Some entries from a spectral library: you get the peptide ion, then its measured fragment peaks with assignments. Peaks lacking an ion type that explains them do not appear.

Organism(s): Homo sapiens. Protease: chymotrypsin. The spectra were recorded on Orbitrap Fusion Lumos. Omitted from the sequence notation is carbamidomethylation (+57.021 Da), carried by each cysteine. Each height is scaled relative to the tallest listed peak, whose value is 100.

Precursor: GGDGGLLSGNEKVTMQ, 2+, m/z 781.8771
130.050 ... 37 [y(1)-NH3]
147.077 ... 100 [y(1)]
228.135 ... 27 [int. GGL]
230.076 ... 20 [b(3)]
278.117 ... 39 [y(2)]
343.161 ... 20 [int. DGGL]
344.118 ... 28 [b(5)]
429.208 ... 51 [a(6)]
439.193 ... 30 [b(6)-H2O]
457.207 ... 21 [b(6)]
552.275 ... 24 [b(7)-H2O]
606.328 ... 19 [y(5)]
906.437 ... 29 [y(8)]
976.452 ... 20 [y(9)-NH3]
993.473 ... 70 [y(9)]
1106.552 ... 39 [y(10)]
1184.606 ... 18 [b(13)]
Probability correct: 99%